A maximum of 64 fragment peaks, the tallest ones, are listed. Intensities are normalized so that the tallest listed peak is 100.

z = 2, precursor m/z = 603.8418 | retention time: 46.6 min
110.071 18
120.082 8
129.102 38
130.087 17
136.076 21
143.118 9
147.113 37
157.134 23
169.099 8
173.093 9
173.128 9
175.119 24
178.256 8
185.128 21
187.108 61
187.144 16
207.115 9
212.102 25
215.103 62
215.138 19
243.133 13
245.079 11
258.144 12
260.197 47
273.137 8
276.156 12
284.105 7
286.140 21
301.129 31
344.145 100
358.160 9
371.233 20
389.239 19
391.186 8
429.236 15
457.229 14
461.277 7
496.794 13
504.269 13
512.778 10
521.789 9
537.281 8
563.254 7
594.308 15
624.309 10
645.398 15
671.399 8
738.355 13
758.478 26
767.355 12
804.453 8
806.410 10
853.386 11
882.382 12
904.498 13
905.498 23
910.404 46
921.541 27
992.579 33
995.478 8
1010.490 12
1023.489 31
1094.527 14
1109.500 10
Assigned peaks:
147.113 → y1 +K
645.398 → y5
758.478 → y6 +L
921.541 → y7 +Y
461.277 → y7^2+
992.579 → y8 +A
496.794 → y8^2+
215.103 → b2 +DV
286.140 → b3 +A
129.102 → y1-H2O
130.087 → y1-NH3
371.233 → y6-NH3^2+
187.108 → a2
258.144 → a3
136.076 → immonium Y
Best match: DVAYLEQLKK, probability 98%
Modified residues: none | Mass error: +2.9 ppm | Share of listed intensity explained: 34% | Bond coverage: 5 of 9 | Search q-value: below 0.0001 | Taxon: Moorella thermoacetica | Order not shown by the fragments: D1-V2, E6-K9

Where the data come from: The sample is from Moorella thermoacetica ATCC 39073. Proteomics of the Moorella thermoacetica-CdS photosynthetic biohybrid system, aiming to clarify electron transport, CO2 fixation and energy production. Experimental condition: strain: ATCC 39073. Enzyme used for proteolysis: trypsin. The mass spectrometer used was Orbitrap Fusion Lumos, with HCD as the fragmentation method.